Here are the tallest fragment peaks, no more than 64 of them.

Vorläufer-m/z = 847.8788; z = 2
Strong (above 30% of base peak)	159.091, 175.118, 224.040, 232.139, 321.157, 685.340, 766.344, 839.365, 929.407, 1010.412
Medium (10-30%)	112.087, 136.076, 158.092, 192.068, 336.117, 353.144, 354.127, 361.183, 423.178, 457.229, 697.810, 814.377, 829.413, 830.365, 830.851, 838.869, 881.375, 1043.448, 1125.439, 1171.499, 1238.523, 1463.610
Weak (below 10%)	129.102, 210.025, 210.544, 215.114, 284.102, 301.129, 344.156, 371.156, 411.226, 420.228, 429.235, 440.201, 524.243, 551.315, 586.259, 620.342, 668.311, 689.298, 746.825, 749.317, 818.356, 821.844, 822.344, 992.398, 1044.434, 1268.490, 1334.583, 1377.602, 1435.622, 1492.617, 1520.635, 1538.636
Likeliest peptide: WNRLDEDNQYEGR
Certainty: 0.99
Modifications: none | Molecular formula: C71H103N23O26 | Precursor error: -0.8 ppm | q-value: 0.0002 | Residues whose order the peaks leave open: W1-N2
Assignments: 112.087 is R-NH3 immonium, 136.076 is Y immonium, 158.092 is y_1-NH3, 159.091 is W immonium, 175.118 is y_1, 215.114 is y_2-NH3, 232.139 is y_2, 284.102 is b_2-NH3, 301.129 is b_2, 344.156 is y_3-NH3, 361.183 is y_3, 429.235 is a_3, 440.201 is b_3-NH3, 457.229 is b_3, 524.243 is y_4, 586.259 is b_9^2, 668.311 is b_5-NH3, 685.340 is b_5, 689.298 is y_11-NH3^2, 697.810 is y_11^2, 749.317 is y_6-NH3, 766.344 is y_6, 814.377 is b_6, 838.869 is p-H2O^2, 839.365 is p-NH3^2, 881.375 is y_7, 929.407 is b_7, 992.398 is y_8-H2O, 1010.412 is y_8, 1043.448 is b_8, 1125.439 is y_9, 1171.499 is b_9, 1238.523 is y_10, 1334.583 is b_10, 1377.602 is y_11-NH3, 1435.622 is a_11, 1463.610 is b_11, 1520.635 is b_12

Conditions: Digestion protease: trypsin. Recorded on Q Exactive HF.